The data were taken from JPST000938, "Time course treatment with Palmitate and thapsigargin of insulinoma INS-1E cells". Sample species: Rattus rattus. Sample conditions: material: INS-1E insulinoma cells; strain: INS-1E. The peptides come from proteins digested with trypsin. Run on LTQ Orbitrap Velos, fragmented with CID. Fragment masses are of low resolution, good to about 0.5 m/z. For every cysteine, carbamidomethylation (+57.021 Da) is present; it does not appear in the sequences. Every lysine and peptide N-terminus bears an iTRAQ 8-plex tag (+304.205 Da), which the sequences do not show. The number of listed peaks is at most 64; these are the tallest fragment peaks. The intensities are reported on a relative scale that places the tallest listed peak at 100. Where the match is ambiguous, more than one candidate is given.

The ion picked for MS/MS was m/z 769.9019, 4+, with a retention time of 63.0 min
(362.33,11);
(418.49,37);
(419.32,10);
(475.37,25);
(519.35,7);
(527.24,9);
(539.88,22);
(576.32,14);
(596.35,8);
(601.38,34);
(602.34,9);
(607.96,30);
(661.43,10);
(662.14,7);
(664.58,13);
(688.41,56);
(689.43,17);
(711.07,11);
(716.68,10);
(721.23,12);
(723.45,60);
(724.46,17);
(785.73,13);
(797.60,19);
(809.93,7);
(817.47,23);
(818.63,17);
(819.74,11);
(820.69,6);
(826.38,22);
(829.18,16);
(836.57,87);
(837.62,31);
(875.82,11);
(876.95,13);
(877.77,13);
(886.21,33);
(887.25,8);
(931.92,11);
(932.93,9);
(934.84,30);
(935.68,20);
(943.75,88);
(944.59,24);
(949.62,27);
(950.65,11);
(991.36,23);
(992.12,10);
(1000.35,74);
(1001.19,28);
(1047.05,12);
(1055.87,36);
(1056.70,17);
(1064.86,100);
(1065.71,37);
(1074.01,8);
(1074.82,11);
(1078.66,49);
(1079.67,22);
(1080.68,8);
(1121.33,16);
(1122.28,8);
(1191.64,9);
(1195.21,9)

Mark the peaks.
y18^2+ = 1064.86, y16^2+ = 943.75, b5 = 836.57, y17^2+ or b15^2+ = 1000.35, b4 = 723.45, y6 = 688.41, b7 = 1078.66, y5 = 601.38, y15^2+ = 886.21, b5 isotope = 837.62, y10^2+ = 607.96, b6 = 949.62, y7 = 817.47, b7 isotope = 1079.67, b4 isotope = 724.46, y6 isotope = 689.43, y14^2+ = 829.18, y19^2+ = 1121.33, b3 = 576.32, y13^2+ or y20^3+ = 785.73, y11^2+ = 664.58, y12^2+ = 721.23, b13^2+ = 875.82, b6 isotope = 950.65, b18^2+ = 1195.21, y5 isotope = 602.34, b16^2+ = 1074.01, b8^2+ = 596.35, b12-18^2+ = 809.93, b2 = 519.35

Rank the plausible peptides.
ITGM[Oxidation]LLEIDNSELLHM[Oxidation]LESPESLR
Assignment confidence: near certain, 99%

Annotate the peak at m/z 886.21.
m/z 886.21, ion y15^2+, the last 15 residues (NSELLHMLESPESLR), charge 2+.

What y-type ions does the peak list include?
y5, y6, y7, y10, y11, y12, y14, y15, y16, y18 and y19.

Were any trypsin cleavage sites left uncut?
None.